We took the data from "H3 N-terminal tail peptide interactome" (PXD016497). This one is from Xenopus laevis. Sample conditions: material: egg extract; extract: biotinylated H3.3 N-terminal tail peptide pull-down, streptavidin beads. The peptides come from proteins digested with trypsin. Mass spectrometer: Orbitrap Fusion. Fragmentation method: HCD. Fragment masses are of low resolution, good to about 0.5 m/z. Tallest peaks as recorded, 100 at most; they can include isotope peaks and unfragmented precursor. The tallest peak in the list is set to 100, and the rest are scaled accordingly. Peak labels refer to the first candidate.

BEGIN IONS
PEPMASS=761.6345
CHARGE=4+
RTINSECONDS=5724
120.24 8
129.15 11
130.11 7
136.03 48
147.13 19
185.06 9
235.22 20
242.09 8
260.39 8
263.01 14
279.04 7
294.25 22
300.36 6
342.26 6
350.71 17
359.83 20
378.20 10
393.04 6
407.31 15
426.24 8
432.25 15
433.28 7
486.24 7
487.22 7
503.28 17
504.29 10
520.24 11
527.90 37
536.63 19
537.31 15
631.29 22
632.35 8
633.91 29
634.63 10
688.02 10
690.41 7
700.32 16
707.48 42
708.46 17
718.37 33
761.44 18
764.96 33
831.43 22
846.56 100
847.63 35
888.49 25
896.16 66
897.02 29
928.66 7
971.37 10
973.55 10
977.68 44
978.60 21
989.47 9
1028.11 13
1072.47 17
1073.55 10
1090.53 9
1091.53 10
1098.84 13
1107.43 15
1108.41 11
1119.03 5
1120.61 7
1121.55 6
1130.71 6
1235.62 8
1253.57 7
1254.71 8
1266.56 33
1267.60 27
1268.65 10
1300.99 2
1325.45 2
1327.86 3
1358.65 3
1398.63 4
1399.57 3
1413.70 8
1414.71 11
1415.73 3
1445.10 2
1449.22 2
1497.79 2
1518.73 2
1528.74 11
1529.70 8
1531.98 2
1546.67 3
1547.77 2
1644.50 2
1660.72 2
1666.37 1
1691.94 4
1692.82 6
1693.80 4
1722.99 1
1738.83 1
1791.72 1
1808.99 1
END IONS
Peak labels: 147.13 y(1) +K | 294.25 y(2) +F | 407.31 y(3) +L | 1266.56 y(10) | 633.91 y(10)(2+) | 1413.70 y(11) +F | 707.48 y(11)(2+) | 1528.74 y(12) +D | 764.96 y(12)(2+) | 1691.94 y(13) +Y | 846.56 y(13)(2+) | 896.16 y(14)(2+) +V | 977.68 y(15)(2+) +Y | 1028.11 y(16)(2+) +T | 1107.43 y(18)(2+) +GT | 432.25 b(3) +RFQ | 503.28 b(4) +A | 631.29 b(5) +Q | 718.37 b(6) +S | 359.83 b(6)(2+) | 831.43 b(7) +L | 888.49 b(8) +G | 989.47 b(9) +T | 1090.53 b(10) +T | 1253.57 b(11) +Y | 1449.22 b(24)(2+) | 486.24 b(4)-NH3 | 700.32 b(6)-H2O | 1072.47 b(10)-H2O | 1235.62 b(11)-H2O | 1497.79 b(13)-H2O | 690.41 a(6) | 129.15 a(1) or y(1)-H2O | 136.03 immonium Y | 632.35 b(5)+i | 1267.60 y(10)+i | 1529.70 y(12)+i
Possible identities:
1. RFQAQSLGTTYVYDFPEMFRQALFK (high)
Share of listed intensity explained: 59%; Bond coverage: 16 of 24; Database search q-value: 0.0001; Precursor neutral mass: 3042.509 Da; Residues whose order the peaks leave open: R1-Q3, P16-A22